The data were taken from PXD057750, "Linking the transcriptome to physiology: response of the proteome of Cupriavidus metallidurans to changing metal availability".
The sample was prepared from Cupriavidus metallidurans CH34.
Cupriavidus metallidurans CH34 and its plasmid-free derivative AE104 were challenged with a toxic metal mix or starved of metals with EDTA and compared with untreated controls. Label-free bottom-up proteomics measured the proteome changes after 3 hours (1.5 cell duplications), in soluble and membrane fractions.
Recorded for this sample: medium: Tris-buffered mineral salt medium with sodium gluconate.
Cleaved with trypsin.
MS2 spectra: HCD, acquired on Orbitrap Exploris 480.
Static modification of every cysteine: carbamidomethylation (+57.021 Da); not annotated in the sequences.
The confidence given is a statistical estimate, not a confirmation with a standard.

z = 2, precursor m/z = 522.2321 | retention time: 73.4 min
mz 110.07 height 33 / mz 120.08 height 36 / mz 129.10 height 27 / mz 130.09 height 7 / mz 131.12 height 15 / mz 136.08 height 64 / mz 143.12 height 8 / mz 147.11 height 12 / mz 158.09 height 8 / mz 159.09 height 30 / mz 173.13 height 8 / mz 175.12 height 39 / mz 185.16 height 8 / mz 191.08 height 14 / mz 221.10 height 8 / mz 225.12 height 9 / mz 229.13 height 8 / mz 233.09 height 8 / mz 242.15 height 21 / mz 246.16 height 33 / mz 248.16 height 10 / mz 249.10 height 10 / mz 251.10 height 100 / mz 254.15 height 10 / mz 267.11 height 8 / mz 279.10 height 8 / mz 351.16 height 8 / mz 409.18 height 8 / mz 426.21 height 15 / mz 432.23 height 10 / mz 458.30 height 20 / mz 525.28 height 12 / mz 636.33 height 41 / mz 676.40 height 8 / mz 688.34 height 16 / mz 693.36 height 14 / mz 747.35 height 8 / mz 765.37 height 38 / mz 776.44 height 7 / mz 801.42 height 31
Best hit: DYEGFWAR
Match confidence: confident, 99%
Runners-up: nothing close
PTMs: none
Chemical formula: C49H62N12O14
Calculated mass: 1042.4508 Da
Error: -1.1 ppm
Neutral mass: 1042.450 Da
Peak annotations:
* 120.08 = Imm-F
* 136.08 = Imm-Y
* 158.09 = y(1)-17
* 159.09 = Imm-W
* 175.12 = y(1)
* 229.13 = y(2)-17
* 246.16 = y(2)
* 251.10 = a(2)
* 279.10 = b(2)
* 432.23 = y(3)
* 636.33 = y(5)
* 747.35 = y(6)-18
* 765.37 = y(6)